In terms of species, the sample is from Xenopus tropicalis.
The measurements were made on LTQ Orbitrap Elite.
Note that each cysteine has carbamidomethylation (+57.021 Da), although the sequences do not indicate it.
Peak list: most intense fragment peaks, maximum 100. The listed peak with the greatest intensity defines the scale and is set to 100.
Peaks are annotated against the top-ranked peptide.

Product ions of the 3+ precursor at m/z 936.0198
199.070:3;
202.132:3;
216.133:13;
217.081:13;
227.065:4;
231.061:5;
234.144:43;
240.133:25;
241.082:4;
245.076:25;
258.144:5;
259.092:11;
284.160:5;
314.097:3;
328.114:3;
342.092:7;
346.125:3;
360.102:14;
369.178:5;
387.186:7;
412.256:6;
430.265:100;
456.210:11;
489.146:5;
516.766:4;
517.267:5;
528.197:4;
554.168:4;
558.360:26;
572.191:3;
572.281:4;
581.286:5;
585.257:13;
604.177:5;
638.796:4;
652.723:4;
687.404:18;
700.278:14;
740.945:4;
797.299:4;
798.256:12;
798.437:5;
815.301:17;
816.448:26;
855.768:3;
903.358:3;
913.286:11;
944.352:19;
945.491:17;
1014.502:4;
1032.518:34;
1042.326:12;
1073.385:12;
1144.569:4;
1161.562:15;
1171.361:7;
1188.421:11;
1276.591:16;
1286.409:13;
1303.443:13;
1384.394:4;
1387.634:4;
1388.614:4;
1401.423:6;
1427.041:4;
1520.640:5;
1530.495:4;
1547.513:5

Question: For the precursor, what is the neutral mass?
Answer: 2805.038 Da, calculated as (m/z − 1.00728) × 3.

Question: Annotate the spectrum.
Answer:
m/z 234.144: y2 +SK
m/z 430.265: y4 +PV
m/z 558.360: y5 +K
m/z 687.404: y6 +E
m/z 816.448: y7 +E
m/z 945.491: y8 +E
m/z 1032.518: y9 +S
m/z 516.766: y9++
m/z 1161.562: y10 +E
m/z 581.286: y10++
m/z 1276.591: y11 +D
m/z 638.796: y11++
m/z 1520.640: y13 +DE
m/z 258.144: b2 +KE
m/z 387.186: b3 +E
m/z 798.256: b6 +S[Phospho]ED
m/z 913.286: b7 +D
m/z 1042.326: b8 +E
m/z 1171.361: b9 +E
m/z 1286.409: b10 +D
m/z 1401.423: b11 +D
m/z 216.133: y2-H2O
m/z 412.256: y4-H2O
m/z 798.437: y7-H2O
m/z 1014.502: y9-H2O
m/z 572.281: y10-H2O++
m/z 1387.634: y12-H2O
m/z 1388.614: y12-NH3
m/z 240.133: b2-H2O
m/z 369.178: b3-H2O
m/z 456.210: b4-H3PO4
m/z 585.257: b5-H3PO4
m/z 700.278: b6-H3PO4
m/z 815.301: b7-H3PO4
m/z 944.352: b8-H3PO4
m/z 1073.385: b9-H3PO4
m/z 1188.421: b10-H3PO4
m/z 1303.443: b11-H3PO4
m/z 1384.394: b11-NH3
m/z 1547.513: b13-H3PO4
m/z 903.358: precursor-H3PO4+++
m/z 199.070: internal-ES-H2O
m/z 217.081: internal-ES
m/z 227.065: internal-ED-H2O
m/z 231.061: internal-DD
m/z 241.082: internal-EE-H2O
m/z 245.076: internal-ED
m/z 259.092: internal-EE
m/z 284.160: internal-PVS
m/z 328.114: internal-ESE-H2O
m/z 342.092: internal-EDD-H2O
m/z 346.125: internal-ESE
m/z 360.102: internal-EDD
m/z 489.146: internal-EDDE
m/z 517.267: y9++ 13C

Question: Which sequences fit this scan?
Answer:
1) KEES[Phospho]EDDEEDDEDESEEEKPVSK | near certain, 99%

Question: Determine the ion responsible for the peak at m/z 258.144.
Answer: The annotation at m/z 258.144 is b2, which stands for the first 2 residues (KE), charge 1+.

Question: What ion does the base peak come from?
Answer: The signal at m/z 430.265 is annotated y4: the last 4 residues (PVSK), charge 1+.

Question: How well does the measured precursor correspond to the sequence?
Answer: Compared with the calculated m/z (936.0205), the error amounts to -0.8 ppm.